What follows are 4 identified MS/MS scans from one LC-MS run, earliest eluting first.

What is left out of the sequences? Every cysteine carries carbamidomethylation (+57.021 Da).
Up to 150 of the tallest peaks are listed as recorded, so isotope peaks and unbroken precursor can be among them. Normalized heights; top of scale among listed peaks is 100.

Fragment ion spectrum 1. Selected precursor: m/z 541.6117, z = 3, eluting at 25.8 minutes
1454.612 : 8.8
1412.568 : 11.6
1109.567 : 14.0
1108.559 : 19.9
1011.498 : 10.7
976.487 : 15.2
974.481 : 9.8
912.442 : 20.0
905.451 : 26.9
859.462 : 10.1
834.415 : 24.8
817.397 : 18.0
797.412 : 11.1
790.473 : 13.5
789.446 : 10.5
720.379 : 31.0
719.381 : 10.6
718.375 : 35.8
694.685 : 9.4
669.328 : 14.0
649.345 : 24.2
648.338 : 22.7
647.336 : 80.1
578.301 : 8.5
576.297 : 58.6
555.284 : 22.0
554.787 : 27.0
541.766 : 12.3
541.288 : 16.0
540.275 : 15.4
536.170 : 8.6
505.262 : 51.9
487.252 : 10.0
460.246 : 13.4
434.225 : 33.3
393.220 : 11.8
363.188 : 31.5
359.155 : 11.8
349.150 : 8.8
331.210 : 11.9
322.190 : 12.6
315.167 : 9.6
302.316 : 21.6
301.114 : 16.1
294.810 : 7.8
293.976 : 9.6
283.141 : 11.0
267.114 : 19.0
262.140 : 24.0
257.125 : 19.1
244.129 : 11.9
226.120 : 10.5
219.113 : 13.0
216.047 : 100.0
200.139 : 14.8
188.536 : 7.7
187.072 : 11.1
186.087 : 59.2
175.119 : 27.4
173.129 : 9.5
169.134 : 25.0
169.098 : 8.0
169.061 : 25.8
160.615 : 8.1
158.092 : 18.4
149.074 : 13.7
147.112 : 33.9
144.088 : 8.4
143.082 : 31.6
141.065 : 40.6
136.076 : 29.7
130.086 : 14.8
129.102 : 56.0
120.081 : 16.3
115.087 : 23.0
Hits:
* ANAALHAANAAAAAATDK - confident, 99%
Marked peaks: [(147.112, "y(1)"), (262.140, "y(2)"), (363.188, "y(3)"), (434.225, "y(4)"), (505.262, "y(5)"), (576.297, "y(6)"), (647.336, "y(7)"), (718.375, "y(8)"), (974.481, "y(11)"), (186.087, "b(2)"), (257.125, "b(3)"), (578.301, "b(6)"), (649.345, "b(7)"), (720.379, "b(8)"), (834.415, "b(9)"), (905.451, "b(10)"), (976.487, "b(11)"), (129.102, "y(1)-H2O"), (130.086, "y(1)-NH3"), (244.129, "y(2)-H2O"), (487.252, "y(5)-H2O"), (315.167, "y(7)-H2O++"), (169.061, "b(2)-NH3"), (817.397, "b(9)-NH3"), (158.092, "a(2)"), (115.087, "int AA-CO"), (143.082, "int AA"), (359.155, "int AATD"), (648.338, "y(7) 13C"), (719.381, "y(8) 13C")]

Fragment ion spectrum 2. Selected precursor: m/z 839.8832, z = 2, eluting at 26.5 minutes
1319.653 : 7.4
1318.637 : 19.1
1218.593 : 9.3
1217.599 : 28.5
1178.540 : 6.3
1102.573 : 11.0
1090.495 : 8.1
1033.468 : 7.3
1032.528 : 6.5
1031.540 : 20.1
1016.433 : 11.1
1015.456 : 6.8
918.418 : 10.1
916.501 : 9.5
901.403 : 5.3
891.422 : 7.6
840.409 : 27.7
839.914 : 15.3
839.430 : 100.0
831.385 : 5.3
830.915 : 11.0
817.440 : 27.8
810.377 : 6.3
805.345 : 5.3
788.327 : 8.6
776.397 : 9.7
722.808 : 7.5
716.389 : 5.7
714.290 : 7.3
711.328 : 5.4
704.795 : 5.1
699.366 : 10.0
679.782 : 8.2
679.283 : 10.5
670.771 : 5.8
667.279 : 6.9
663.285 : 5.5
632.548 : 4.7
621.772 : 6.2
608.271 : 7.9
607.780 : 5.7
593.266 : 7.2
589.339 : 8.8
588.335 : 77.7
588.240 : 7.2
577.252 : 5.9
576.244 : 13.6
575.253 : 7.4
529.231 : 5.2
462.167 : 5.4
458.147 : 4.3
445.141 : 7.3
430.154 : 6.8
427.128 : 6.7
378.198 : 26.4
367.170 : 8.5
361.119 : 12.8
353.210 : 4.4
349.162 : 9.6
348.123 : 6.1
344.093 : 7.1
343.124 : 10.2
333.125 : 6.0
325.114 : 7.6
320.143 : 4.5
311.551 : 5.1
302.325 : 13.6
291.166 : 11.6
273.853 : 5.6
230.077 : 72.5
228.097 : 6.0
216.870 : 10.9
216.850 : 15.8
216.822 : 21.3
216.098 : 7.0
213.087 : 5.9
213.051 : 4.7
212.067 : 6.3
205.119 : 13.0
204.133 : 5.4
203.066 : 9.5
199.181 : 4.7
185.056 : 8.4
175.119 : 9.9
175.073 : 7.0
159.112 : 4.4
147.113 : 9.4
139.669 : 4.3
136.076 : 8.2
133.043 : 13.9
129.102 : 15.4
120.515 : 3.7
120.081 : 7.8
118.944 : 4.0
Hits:
* DNMTDADVTQPISSGK - confident, 99%
Marked peaks: [(147.113, "y(1)"), (204.133, "y(2)"), (291.166, "y(3)"), (378.198, "y(4)"), (588.335, "y(6)"), (716.389, "y(7)"), (817.440, "y(8)"), (916.501, "y(9)"), (1031.540, "y(10)"), (1102.573, "y(11)"), (1217.599, "y(12)"), (1318.637, "y(13)"), (230.077, "b(2)"), (361.119, "b(3)"), (462.167, "b(4)"), (129.102, "y(1)-H2O"), (699.366, "y(7)-NH3"), (212.067, "b(2)-H2O"), (213.051, "b(2)-NH3"), (344.093, "b(3)-NH3"), (445.141, "b(4)-NH3"), (333.125, "a(3)"), (831.385, "precursor-NH3++"), (175.073, "int SS"), (348.123, "int MTD"), (589.339, "y(6) 13C"), (1218.593, "y(12) 13C")]

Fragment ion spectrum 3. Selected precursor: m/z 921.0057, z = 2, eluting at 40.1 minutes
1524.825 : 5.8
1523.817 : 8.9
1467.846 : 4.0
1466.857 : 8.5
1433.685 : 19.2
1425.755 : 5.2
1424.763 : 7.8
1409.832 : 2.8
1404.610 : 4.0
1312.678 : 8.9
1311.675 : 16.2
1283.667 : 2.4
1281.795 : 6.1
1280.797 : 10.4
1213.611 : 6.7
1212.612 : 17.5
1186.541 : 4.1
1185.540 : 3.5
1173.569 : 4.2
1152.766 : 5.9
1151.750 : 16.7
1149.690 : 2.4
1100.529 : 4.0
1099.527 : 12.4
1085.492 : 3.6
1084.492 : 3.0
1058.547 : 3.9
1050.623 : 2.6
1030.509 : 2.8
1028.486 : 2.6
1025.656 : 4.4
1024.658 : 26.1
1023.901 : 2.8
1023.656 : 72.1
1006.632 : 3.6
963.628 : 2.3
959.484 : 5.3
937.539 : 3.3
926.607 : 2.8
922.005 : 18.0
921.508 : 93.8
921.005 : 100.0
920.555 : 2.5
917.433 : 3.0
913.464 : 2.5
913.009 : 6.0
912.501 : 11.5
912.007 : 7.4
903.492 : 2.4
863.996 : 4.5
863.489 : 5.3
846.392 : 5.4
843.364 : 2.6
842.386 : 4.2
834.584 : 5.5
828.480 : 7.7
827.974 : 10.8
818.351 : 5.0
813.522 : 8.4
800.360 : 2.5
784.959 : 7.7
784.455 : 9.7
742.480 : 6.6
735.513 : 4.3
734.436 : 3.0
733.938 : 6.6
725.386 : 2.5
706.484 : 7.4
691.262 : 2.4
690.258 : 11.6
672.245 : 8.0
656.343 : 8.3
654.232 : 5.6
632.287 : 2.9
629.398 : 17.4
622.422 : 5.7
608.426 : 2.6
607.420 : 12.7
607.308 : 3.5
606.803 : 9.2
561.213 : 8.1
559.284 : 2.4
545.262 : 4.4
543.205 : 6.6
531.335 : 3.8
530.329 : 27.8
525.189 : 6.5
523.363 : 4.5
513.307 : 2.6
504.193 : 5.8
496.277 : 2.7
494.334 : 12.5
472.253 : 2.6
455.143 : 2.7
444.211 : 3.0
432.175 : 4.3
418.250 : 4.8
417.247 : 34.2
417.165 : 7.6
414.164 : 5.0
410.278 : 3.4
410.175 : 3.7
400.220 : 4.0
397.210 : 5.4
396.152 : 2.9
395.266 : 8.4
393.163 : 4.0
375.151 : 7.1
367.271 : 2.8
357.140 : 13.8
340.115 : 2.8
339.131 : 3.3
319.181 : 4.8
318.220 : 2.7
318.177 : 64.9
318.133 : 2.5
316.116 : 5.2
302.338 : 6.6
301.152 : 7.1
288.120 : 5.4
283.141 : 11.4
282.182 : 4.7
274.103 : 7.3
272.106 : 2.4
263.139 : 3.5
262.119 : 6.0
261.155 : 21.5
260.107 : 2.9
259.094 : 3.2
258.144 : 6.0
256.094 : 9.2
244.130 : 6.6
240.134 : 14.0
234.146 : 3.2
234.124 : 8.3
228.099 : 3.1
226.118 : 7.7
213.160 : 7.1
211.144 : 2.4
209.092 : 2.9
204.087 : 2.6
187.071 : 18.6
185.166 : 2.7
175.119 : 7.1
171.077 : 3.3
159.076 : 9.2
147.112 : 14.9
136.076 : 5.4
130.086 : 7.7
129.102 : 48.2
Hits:
* DASTGEEKPLAIVLVGNK - confident, 99%
Marked peaks: [(147.112, "y(1)"), (261.155, "y(2)"), (318.177, "y(3)"), (417.247, "y(4)"), (530.329, "y(5)"), (629.398, "y(6)"), (742.480, "y(7)"), (813.522, "y(8)"), (926.607, "y(9)"), (1023.656, "y(10)"), (1151.750, "y(11)"), (1280.797, "y(12)"), (1409.832, "y(13)"), (1466.857, "y(14)"), (733.938, "y(14)++"), (784.455, "y(15)++"), (827.974, "y(16)++"), (863.489, "y(17)++"), (187.071, "b(2)"), (274.103, "b(3)"), (375.151, "b(4)"), (432.175, "b(5)"), (561.213, "b(6)"), (690.258, "b(7)"), (818.351, "b(8)"), (1028.486, "b(10)"), (1099.527, "b(11)"), (1212.612, "b(12)"), (606.803, "b(12)++"), (1311.675, "b(13)"), (656.343, "b(13)++"), (1424.763, "b(14)"), (1523.817, "b(15)"), (129.102, "y(1)-H2O"), (130.086, "y(1)-NH3"), (244.130, "y(2)-NH3"), (301.152, "y(3)-NH3"), (400.220, "y(4)-NH3"), (513.307, "y(5)-NH3"), (1006.632, "y(10)-NH3"), (256.094, "b(3)-H2O"), (357.140, "b(4)-H2O"), (414.164, "b(5)-H2O"), (543.205, "b(6)-H2O"), (672.245, "b(7)-H2O"), (159.076, "a(2)"), (912.007, "precursor-H2O++"), (921.005, "precursor++"), (185.166, "int IV-CO"), (211.144, "int PL"), (213.160, "int IV"), (240.134, "int EK-H2O"), (258.144, "int EK"), (259.094, "int EE"), (282.182, "int PLA"), (288.120, "int TGE"), (316.116, "int GEE"), (395.266, "int PLAI"), (410.278, "int KPLA"), (417.165, "int TGEE"), (444.211, "int GEEK"), (494.334, "int PLAIV"), (607.420, "int PLAIVL"), (319.181, "y(3) 13C"), (418.250, "y(4) 13C"), (531.335, "y(5) 13C"), (607.308, "b(12)++ 13C"), (608.426, "int PLAIVL 13C"), (691.262, "b(7) 13C"), (734.436, "y(14)++ 13C"), (784.959, "y(15)++ 13C"), (828.480, "y(16)++ 13C"), (863.996, "y(17)++ 13C"), (912.501, "precursor-H2O++ 13C"), (913.009, "precursor-H2O++ 13C2"), (921.508, "precursor++ 13C"), (922.005, "precursor++ 13C2"), (1024.658, "y(10) 13C"), (1025.656, "y(10) 13C2"), (1100.529, "b(11) 13C"), (1213.611, "b(12) 13C"), (1281.795, "y(12) 13C"), (1312.678, "b(13) 13C"), (1425.755, "b(14) 13C"), (1524.825, "b(15) 13C")]
Probably co-isolated: VYM[+15.9949]PYDVLSEASPAER, charge 2, m/z 921.93; its peaks: y(1) 175.119, b(2) 263.139, b(3) 410.175, y(4) 472.253, y(5) 559.284, y(8) 846.392, y(9) 959.484, y(10) 1058.547, y(11) 1173.569, y(13) 1433.685

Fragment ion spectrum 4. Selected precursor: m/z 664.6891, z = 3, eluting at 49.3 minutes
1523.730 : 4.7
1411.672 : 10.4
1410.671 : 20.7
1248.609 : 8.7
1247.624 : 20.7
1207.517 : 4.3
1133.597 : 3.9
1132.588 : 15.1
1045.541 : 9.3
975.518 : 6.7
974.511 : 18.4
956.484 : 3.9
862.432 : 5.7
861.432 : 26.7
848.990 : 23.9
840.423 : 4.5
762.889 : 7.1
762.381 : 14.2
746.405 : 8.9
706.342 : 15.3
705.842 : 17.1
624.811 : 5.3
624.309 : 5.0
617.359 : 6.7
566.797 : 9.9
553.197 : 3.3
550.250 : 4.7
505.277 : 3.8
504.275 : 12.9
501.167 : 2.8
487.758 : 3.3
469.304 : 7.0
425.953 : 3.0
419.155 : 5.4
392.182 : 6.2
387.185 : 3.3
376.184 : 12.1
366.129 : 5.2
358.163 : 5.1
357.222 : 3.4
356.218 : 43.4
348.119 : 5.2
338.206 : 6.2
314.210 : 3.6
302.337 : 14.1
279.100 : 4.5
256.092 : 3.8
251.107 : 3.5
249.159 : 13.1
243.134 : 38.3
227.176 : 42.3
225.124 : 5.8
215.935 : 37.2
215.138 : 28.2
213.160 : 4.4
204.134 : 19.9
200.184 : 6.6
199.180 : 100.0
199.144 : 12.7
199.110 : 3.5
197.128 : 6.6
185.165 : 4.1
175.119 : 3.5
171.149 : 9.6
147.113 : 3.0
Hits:
* LIEIIYDSAIDEIKGDGK - confident, 99%
Marked peaks: [(147.113, "y(1)"), (204.134, "y(2)"), (376.184, "y(4)"), (504.275, "y(5)"), (617.359, "y(6)"), (746.405, "y(7)"), (861.432, "y(8)"), (974.511, "y(9)"), (487.758, "y(9)++"), (1045.541, "y(10)"), (1132.588, "y(11)"), (566.797, "y(11)++"), (1247.624, "y(12)"), (624.309, "y(12)++"), (1410.671, "y(13)"), (705.842, "y(13)++"), (762.381, "y(14)++"), (227.176, "b(2)"), (356.218, "b(3)"), (469.304, "b(4)"), (338.206, "b(3)-H2O"), (199.180, "a(2)"), (215.138, "int IE-CO"), (225.124, "int IE-H2O"), (243.134, "int IE"), (279.100, "int YD"), (348.119, "int YDS-H2O"), (358.163, "int IDE"), (366.129, "int YDS"), (387.185, "int DSAI"), (392.182, "int IYD"), (200.184, "a(2) 13C"), (357.222, "b(3) 13C"), (505.277, "y(5) 13C"), (624.811, "y(12)++ 13C"), (706.342, "y(13)++ 13C"), (762.889, "y(14)++ 13C"), (862.432, "y(8) 13C"), (975.518, "y(9) 13C"), (1133.597, "y(11) 13C"), (1411.672, "y(13) 13C")]

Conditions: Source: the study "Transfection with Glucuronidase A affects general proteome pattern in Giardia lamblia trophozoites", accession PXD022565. This sample is of Giardia duodenalis assemblage B origin. The peptides come from proteins digested with trypsin. The instrument was Q Exactive HF, and the fragmentation method was HCD.